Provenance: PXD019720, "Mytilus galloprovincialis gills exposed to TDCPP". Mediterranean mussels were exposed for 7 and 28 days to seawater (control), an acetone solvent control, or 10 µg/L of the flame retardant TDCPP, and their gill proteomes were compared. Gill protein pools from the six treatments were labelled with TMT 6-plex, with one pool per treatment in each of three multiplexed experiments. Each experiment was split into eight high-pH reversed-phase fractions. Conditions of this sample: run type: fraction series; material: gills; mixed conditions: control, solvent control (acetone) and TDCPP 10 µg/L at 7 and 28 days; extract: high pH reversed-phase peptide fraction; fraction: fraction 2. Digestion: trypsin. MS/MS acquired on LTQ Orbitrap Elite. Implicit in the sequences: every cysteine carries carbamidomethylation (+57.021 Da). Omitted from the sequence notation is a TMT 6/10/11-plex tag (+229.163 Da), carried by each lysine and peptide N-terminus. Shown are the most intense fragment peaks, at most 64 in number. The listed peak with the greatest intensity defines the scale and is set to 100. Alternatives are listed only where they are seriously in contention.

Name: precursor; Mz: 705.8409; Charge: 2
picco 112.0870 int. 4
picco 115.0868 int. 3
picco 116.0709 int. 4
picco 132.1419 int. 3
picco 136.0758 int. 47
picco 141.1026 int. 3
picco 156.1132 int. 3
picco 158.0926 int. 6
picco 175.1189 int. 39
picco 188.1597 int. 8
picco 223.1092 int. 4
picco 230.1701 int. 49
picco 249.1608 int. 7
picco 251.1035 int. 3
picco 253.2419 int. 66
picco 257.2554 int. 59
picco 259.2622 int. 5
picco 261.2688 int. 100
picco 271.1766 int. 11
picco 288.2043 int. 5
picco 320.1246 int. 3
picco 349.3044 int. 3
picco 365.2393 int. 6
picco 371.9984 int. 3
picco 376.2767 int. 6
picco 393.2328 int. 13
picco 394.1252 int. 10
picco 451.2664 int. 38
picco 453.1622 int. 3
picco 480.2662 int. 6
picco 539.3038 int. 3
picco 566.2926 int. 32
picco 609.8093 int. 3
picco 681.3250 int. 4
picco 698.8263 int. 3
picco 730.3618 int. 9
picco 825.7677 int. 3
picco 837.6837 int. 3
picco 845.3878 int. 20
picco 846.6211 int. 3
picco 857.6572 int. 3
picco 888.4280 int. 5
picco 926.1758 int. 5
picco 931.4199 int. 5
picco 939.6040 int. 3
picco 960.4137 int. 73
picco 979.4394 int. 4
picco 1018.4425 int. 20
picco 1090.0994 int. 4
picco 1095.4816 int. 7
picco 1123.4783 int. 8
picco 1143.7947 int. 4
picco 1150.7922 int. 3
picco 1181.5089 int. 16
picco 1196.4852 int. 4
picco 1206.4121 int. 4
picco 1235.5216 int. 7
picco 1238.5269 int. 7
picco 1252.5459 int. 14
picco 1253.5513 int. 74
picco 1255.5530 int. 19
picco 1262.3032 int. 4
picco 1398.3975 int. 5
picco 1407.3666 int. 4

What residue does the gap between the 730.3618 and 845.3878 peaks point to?
Between the peaks lies a gap of 115.0260, matching aspartate (D), for which the residue mass is 115.0269.

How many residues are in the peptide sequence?
The peptide has 9 residues.

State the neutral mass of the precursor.
Neutral mass = 2 × (m/z − 1.00728) = 1409.667 Da.

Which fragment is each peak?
[(112.0870, "Imm-R-NH3"), (136.0758, "Imm-Y"), (158.0926, "y1-NH3"), (175.1189, "y1"), (230.1701, "intact tag"), (271.1766, "y2-NH3"), (288.2043, "y2"), (365.2393, "a1"), (393.2328, "b1"), (394.1252, "int YDD"), (451.2664, "y3"), (453.1622, "int SSYD"), (480.2662, "b2"), (539.3038, "a3"), (566.2926, "y4"), (681.3250, "y5"), (730.3618, "b4"), (845.3878, "b5"), (931.4199, "y7"), (960.4137, "b6"), (1018.4425, "y8"), (1095.4816, "a7"), (1123.4783, "b7")]

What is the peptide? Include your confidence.
YSSYDDYLR
Certainty: 99%
Other possibilities: nothing close

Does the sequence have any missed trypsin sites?
No missed sites.

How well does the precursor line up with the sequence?
The mass error is +0.5 ppm, as the calculated m/z is 705.8406.

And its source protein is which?
SCP domain-containing protein (MGAL_10B089594, A0A8B6ETA0), residues 298 to 306.